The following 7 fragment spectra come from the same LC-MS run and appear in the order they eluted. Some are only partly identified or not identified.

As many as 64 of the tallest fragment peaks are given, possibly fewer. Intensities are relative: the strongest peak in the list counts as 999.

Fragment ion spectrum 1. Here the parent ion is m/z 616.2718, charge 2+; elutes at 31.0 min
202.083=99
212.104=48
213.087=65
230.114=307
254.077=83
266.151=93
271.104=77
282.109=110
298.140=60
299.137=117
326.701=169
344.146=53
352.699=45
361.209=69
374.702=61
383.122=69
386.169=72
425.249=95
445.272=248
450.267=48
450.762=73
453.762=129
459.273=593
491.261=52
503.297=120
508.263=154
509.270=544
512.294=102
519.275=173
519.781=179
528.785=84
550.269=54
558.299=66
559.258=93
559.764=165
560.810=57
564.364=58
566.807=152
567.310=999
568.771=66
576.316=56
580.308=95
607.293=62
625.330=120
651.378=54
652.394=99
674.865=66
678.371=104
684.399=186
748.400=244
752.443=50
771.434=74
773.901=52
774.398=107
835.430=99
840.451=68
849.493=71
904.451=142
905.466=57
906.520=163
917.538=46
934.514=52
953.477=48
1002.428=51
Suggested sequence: TQS[Phospho]SPAAPGGM[Oxidation]K[Label:2H(4)] - 0.80; else TQSS[Phospho]PAAPGGM[Oxidation]K[Label:2H(4)] - 0.05
Protein: Histone deacetylase 5 (HDAC5, Q9UQL6)
Interpreted peaks for the leading candidate:
* 509.27 = y(5)
* 580.31 = y(6)
* 748.40 = y(8)
* 374.70 = y(8)(2+)
* 835.43 = y(9)
* 1002.43 = y(10)
* 230.11 = b(2)
* 445.27 = y(5)-CH4SO
* 684.40 = y(8)-CH4SO
* 771.43 = y(9)-CH4SO
* 904.45 = y(10)-H3PO4
* 212.10 = b(2)-H2O
* 213.09 = b(2)-NH3
* 299.14 = b(3)-H3PO4
* 386.17 = b(4)-H3PO4

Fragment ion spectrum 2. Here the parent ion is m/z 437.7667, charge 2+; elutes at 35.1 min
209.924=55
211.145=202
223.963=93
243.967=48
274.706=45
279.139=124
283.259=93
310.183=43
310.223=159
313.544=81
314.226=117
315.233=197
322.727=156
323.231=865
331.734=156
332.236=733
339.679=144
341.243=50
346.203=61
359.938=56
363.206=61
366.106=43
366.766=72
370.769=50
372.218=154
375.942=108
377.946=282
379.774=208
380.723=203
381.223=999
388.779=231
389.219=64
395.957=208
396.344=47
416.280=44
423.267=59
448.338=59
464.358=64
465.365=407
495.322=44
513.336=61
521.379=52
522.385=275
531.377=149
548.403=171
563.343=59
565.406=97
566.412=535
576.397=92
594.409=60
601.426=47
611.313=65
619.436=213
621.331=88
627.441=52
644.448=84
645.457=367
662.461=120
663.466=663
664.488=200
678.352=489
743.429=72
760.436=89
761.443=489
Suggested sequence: LPTS[Phospho]LK[Label:2H(4)]K[Label:2H(4)] - 0.99
Order taken from the database: none
Interpreted peaks:
* 283.26 = y(2)
* 396.34 = y(3)
* 563.34 = y(4)
* 761.44 = y(6)
* 381.22 = y(6)(2+)
* 211.15 = b(2)
* 465.37 = y(4)-H3PO4
* 566.41 = y(5)-H3PO4
* 663.47 = y(6)-H3PO4
* 743.43 = y(6)-H2O
* 332.24 = y(6)-H3PO4(2+)
* 372.22 = y(6)-H2O(2+)
* 388.78 = prec-H3PO4(2+)
* 366.11 = internal PTS[Phospho]
* 611.31 = internal PTS[Phospho]LK[Label:2H(4)]

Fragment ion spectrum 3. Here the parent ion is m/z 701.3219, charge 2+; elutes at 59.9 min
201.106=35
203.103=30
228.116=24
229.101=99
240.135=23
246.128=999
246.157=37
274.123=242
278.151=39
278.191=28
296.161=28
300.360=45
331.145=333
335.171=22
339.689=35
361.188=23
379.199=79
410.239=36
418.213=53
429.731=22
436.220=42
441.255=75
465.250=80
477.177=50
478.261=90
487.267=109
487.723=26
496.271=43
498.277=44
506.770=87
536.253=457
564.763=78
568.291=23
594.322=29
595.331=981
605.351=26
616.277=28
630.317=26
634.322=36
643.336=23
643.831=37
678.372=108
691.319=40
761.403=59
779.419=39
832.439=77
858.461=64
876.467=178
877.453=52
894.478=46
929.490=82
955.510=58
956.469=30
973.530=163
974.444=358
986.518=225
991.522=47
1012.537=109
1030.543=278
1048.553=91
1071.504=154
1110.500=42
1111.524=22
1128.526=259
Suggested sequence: C[Carbamidomethyl]LGPPTT[Phospho]PGPYR[Label:13C(6)] - 0.98
Protein: DNA-3-methyladenine glycosylase (MPG, P29372)
Order taken from the database: C1-L2, P5-T7, P10-R12
Interpreted peaks:
* 441.26 = y(3)
* 498.28 = y(4)
* 595.33 = y(5)
* 974.44 = y(8)
* 487.72 = y(8)(2+)
* 1071.50 = y(9)
* 536.25 = y(9)(2+)
* 1128.53 = y(10)
* 564.76 = y(10)(2+)
* 274.12 = b(2)
* 331.15 = b(3)
* 678.37 = y(6)-H3PO4
* 339.69 = y(6)-H3PO4(2+)
* 779.42 = y(7)-H3PO4
* 876.47 = y(8)-H3PO4
* 973.53 = y(9)-H3PO4
* 487.27 = y(9)-H3PO4(2+)
* 1030.54 = y(10)-H3PO4
* 1110.50 = y(10)-H2O
* 246.13 = a(2)
* 278.15 = internal PPT-H2O
* 296.16 = internal PPT
* 477.18 = internal PPTT[Phospho]

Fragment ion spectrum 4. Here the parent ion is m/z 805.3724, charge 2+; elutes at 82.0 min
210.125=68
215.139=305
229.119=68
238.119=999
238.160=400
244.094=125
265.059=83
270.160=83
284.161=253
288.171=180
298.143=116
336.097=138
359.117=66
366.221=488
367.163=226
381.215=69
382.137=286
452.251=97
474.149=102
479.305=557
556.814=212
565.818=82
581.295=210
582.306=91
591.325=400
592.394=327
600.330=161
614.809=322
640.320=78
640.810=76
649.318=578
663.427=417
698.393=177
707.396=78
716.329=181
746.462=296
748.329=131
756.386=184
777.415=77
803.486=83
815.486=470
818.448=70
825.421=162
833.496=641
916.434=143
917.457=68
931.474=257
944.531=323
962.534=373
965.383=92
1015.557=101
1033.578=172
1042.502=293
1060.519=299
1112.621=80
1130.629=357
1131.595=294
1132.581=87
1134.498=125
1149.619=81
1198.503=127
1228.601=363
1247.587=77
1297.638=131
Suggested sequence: TIS[Phospho]PAEST[Phospho]ALLQGR[Label:13C(6)] - 0.95; else TIS[Phospho]PAES[Phospho]TALLQGR[Label:13C(6)] - 0.05
Protein: Centromere protein C (CENPC, Q03188)
Order taken from the database: T1-I2, P4-A5, S7-T8, G13-R14
Interpreted peaks for the leading candidate:
* 238.16 = y(2)
* 366.22 = y(3)
* 479.31 = y(4)
* 592.39 = y(5)
* 663.43 = y(6)
* 931.47 = y(8)
* 1060.52 = y(9)
* 1228.60 = y(11)
* 614.81 = y(11)(2+)
* 215.14 = b(2)
* 382.14 = b(3)
* 746.46 = y(7)-H3PO4
* 833.50 = y(8)-H3PO4
* 962.53 = y(9)-H3PO4
* 1042.50 = y(9)-H2O
* 1033.58 = y(10)-H3PO4
* 1130.63 = y(11)-H3PO4
* 565.82 = y(11)-H3PO4(2+)
* 1297.64 = y(12)-H3PO4
* 649.32 = y(12)-H3PO4(2+)
* 284.16 = b(3)-H3PO4
* 381.22 = b(4)-H3PO4
* 452.25 = b(5)-H3PO4
* 581.30 = b(6)-H3PO4
* 756.39 = prec-H3PO4(2+)
* 265.06 = internal S[Phospho]P
* 298.14 = internal PAE
* 336.10 = internal S[Phospho]PA

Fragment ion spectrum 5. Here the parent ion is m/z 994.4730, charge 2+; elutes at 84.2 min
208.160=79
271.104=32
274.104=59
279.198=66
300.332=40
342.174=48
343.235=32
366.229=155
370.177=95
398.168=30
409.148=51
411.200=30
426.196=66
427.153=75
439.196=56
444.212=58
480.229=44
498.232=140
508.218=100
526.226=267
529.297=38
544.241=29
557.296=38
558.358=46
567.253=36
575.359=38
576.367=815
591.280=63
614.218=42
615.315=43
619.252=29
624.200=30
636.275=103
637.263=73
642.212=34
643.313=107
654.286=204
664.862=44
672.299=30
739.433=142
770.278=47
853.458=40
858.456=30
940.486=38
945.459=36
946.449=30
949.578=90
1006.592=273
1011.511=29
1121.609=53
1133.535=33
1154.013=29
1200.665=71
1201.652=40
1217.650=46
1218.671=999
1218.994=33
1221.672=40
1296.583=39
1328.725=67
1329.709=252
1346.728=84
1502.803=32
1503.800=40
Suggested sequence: SSSGS[Phospho]GVQPDGPLYPLSAGK[Label:2H(4)] - 0.60; else SSS[Phospho]GSGVQPDGPLYPLSAGK[Label:2H(4)] - 0.30; else S[Phospho]SSGSGVQPDGPLYPLSAGK[Label:2H(4)] - 0.05; else SS[Phospho]SGSGVQPDGPLYPLSAGK[Label:2H(4)] - 0.05
Protein: Ubiquitin carboxyl-terminal hydrolase 45 (USP45, Q70EL2)
Interpreted peaks for the leading candidate:
* 208.16 = y(2)
* 279.20 = y(3)
* 366.23 = y(4)
* 576.37 = y(6)
* 739.43 = y(7)
* 949.58 = y(9)
* 1006.59 = y(10)
* 1121.61 = y(11)
* 1218.67 = y(12)
* 1346.73 = y(13)
* 1502.80 = y(15)
* 642.21 = b(7)
* 770.28 = b(8)
* 558.36 = y(6)-H2O
* 1200.67 = y(12)-H2O
* 1201.65 = y(12)-NH3
* 1328.73 = y(13)-H2O
* 1329.71 = y(13)-NH3
* 664.86 = y(13)-H2O(2+)
* 858.46 = y(18)-H3PO4(2+)
* 544.24 = b(7)-H3PO4
* 624.20 = b(7)-H2O
* 672.30 = b(8)-H3PO4
* 614.22 = a(7)
* 398.17 = internal QPDG
* 643.31 = internal PDGPLY
* 1503.80 = y(15) 13C

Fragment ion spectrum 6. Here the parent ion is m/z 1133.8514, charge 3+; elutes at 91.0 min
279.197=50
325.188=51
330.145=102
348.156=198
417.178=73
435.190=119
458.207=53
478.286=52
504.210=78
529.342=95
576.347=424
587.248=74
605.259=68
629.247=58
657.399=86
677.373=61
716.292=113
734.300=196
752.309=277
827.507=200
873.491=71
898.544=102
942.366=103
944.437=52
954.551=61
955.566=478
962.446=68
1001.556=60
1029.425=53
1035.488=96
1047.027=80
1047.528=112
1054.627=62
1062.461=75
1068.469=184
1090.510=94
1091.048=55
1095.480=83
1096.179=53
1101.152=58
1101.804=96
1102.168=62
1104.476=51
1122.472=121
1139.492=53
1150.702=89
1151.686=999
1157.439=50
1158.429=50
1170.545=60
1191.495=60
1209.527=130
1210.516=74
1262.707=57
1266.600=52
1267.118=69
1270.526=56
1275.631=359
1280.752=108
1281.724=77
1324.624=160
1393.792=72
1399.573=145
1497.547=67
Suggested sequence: SPYSSTEPLC[Carbamidomethyl]SPSES[Phospho]DSDLEPVGAGIQHLQK[Label:2H(4)] - 0.30; else SPYSSTEPLC[Carbamidomethyl]SPSESDS[Phospho]DLEPVGAGIQHLQK[Label:2H(4)] - 0.25; else SPYSSTEPLC[Carbamidomethyl]S[Phospho]PSESDSDLEPVGAGIQHLQK[Label:2H(4)] - 0.20; else SPYSSTEPLC[Carbamidomethyl]SPS[Phospho]ESDSDLEPVGAGIQHLQK[Label:2H(4)] - 0.20
Protein: Protein PIMREG (PIMREG, Q9BSJ6)
Interpreted peaks for the leading candidate:
* 279.20 = y(2)
* 529.34 = y(4)
* 657.40 = y(5)
* 827.51 = y(7)
* 898.54 = y(8)
* 955.57 = y(9)
* 478.29 = y(9)(2+)
* 1054.63 = y(10)
* 1151.69 = y(11)
* 576.35 = y(11)(2+)
* 1393.79 = y(13)
* 1324.62 = y(24)(2+)
* 348.16 = b(3)
* 435.19 = b(4)
* 752.31 = b(7)
* 962.45 = b(9)
* 1122.47 = b(10)
* 1209.53 = b(11)
* 1262.71 = y(12)-H2O
* 1047.03 = y(20)-H3PO4(2+)
* 1170.55 = y(22)-H3PO4(2+)
* 1275.63 = y(24)-H3PO4(2+)
* 330.15 = b(3)-H2O
* 417.18 = b(4)-H2O
* 504.21 = b(5)-H2O
* 605.26 = b(6)-H2O
* 734.30 = b(7)-H2O
* 944.44 = b(9)-H2O
* 1104.48 = b(10)-H2O
* 1191.50 = b(11)-H2O
* 325.19 = internal PVGA
* 458.21 = internal PLC[Carbamidomethyl]S
* 1047.53 = y(20)-H3PO4(2+) 13C

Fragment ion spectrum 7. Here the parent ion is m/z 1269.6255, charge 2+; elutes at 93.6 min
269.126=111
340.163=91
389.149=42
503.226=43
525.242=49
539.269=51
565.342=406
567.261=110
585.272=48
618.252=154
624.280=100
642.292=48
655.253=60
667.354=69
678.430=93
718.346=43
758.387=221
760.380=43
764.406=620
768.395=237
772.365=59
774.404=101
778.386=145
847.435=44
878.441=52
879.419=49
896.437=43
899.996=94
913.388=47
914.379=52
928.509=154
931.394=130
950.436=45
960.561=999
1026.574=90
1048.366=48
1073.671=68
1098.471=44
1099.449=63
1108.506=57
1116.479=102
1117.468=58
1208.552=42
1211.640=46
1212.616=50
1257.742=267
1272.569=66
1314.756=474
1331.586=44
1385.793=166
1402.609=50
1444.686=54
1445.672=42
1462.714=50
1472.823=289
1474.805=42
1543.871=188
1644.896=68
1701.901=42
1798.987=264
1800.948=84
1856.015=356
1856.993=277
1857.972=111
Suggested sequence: MTSS[Phospho]PVGPGTASAGPSLPGGALPTSVR[Label:13C(6)] - 0.75; else MTS[Phospho]SPVGPGTASAGPSLPGGALPTSVR[Label:13C(6)] - 0.15; else MT[Phospho]SSPVGPGTASAGPSLPGGALPTSVR[Label:13C(6)] - 0.05
Protein: Nuclear receptor coactivator 6 (NCOA6, Q14686)
Interpreted peaks for the leading candidate:
* 565.34 = y(5)
* 678.43 = y(6)
* 960.56 = y(10)
* 1257.74 = y(13)
* 1314.76 = y(14)
* 1385.79 = y(15)
* 1472.82 = y(16)
* 1543.87 = y(17)
* 1644.90 = y(18)
* 1798.99 = y(20)
* 900.00 = y(20)(2+)
* 1856.02 = y(21)
* 928.51 = y(21)(2+)
* 1026.57 = y(23)(2+)
* 389.15 = b(4)-H3PO4
* 585.27 = b(6)-H3PO4
* 642.29 = b(7)-H3PO4

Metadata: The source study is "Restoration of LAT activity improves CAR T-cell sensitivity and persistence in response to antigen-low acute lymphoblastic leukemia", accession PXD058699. Origin (species): Homo sapiens. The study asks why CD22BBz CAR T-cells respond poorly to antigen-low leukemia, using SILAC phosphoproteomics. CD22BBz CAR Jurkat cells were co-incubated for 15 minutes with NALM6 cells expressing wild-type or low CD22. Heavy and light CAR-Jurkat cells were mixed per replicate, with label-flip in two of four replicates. Experimental condition: strain: Jurkat (CD22BBz CAR clone) co-incubated with NALM6; material: cells; time: 15 min co-incubation; extract: phosphopeptides (TiO2 and Fe-NTA enrichment); fraction: high pH fraction 11. Enzyme used for proteolysis: trypsin. Setup: Q Exactive HF-X, HCD.